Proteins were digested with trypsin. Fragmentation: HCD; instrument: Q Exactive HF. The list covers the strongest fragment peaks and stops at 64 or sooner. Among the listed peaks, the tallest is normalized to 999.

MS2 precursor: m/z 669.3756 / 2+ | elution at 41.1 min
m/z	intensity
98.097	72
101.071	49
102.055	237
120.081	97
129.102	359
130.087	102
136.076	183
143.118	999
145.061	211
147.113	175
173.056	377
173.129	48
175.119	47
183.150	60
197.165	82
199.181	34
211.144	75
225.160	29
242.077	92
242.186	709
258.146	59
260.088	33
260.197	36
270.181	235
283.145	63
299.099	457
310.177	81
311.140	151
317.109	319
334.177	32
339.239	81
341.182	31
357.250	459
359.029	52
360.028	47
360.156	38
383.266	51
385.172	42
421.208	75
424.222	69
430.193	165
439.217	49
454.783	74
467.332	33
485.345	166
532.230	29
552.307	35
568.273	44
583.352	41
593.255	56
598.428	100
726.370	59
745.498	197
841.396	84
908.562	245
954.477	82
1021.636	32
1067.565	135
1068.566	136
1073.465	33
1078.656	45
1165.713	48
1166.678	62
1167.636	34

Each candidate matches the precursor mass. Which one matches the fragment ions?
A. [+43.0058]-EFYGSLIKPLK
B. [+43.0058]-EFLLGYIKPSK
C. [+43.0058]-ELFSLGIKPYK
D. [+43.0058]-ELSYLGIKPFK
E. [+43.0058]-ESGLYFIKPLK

E - [+43.0058]-ESGLYFIKPLK. Totals of matched b and y ions: 8 for A, 4 for B, 5 for C, 4 for D and 16 for E.

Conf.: high, 90%
Interpreted peaks: 102.06: immonium E, 120.08: immonium F, 129.10: y1-H2O, 130.09: y1-NH3, 136.08: immonium Y, 145.06: a1, 147.11: y1, 173.06: b1, 183.15: internal PL-CO, 211.14: internal PL, 242.08: b2-H2O, 242.19: y2-H2O, 258.15: internal SGL, 260.09: b2, 260.20: y2, 283.15: internal YF-CO, 299.10: b3-H2O, 311.14: internal YF, 317.11: b3, 334.18: internal GLY, 339.24: y3-H2O, 357.25: y3, 421.21: internal SGLY, 424.22: internal LYF, 430.19: b4, 454.78: y7++, 467.33: y4-H2O, 485.35: y4, 583.35: y10++, 593.26: b5, 598.43: y5, 745.50: y6, 908.56: y7, 1021.64: y8, 1078.66: y9